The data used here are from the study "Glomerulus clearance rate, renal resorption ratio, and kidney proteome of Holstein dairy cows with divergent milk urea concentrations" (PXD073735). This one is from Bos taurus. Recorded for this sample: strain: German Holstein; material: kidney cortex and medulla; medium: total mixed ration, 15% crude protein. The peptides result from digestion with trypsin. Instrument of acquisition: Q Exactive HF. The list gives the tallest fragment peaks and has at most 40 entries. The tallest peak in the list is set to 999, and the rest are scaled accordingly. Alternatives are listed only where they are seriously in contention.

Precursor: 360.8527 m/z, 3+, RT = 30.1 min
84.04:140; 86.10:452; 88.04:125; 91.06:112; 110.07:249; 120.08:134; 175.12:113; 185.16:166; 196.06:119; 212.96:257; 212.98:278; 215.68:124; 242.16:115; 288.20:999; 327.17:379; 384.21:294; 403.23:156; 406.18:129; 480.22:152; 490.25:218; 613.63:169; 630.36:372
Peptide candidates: {"TPDHGGLDLR": 0.99}
PTMs: none
Chemical formula: C45H73N15O16
Calculated mass: 1079.5360 Da
Precursor mass error: +0.3 ppm
Explained intensity: 64%
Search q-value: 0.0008
Organism: Bos taurus
Precursor neutral mass: 1079.536 Da
Order not shown by the fragments: P2-D3, G5-L7
Fragment matches: 288.20 -> y2; 86.10 -> Imm-L/I; 327.17 -> y9+++; 630.36 -> y6; 384.21 -> y7++; 110.07 -> Imm-H; 490.25 -> y9++; 403.23 -> y3; 88.04 -> Imm-D; 175.12 -> y1